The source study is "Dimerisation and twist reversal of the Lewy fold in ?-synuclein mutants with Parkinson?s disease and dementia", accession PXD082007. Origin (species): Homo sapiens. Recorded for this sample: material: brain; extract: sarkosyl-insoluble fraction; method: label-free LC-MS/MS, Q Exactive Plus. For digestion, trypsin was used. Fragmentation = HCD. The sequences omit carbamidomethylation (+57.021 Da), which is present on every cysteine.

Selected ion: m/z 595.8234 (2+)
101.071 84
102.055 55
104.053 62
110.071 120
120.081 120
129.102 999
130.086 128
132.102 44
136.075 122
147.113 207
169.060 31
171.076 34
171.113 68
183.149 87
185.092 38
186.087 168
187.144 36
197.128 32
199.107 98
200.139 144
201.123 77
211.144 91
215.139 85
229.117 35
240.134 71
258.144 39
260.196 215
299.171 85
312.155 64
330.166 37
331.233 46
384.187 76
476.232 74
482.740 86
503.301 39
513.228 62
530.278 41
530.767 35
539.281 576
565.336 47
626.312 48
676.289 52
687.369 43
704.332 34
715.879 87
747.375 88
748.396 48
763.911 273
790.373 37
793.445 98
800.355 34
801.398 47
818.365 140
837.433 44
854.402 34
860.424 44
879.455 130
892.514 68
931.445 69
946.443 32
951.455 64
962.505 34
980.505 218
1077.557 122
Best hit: IPTGQEYAAKI (very high, 99%)
Elemental formula: C54H87N13O17; Precursor error: -1.7 ppm; Intensity explained: 34%; Backbone bonds with an ion: 7 of 10; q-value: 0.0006; Neutral mass: 1189.632 Da; Termini: one end was not made by the enzyme
Annotated peaks: [(101.07, "imm(Q)"), (102.06, "imm(E)"), (132.10, "y1"), (136.08, "imm(Y)"), (183.15, "a2"), (211.14, "b2"), (260.20, "y2"), (331.23, "y3"), (384.19, "internal PTGQ"), (513.23, "internal PTGQE"), (530.28, "b10^2"), (530.77, "y10-17^2"), (539.28, "y10^2"), (565.34, "y5"), (626.31, "b6"), (676.29, "internal PTGQEY"), (879.46, "y8"), (931.45, "b9"), (980.51, "y9"), (1077.56, "y10")]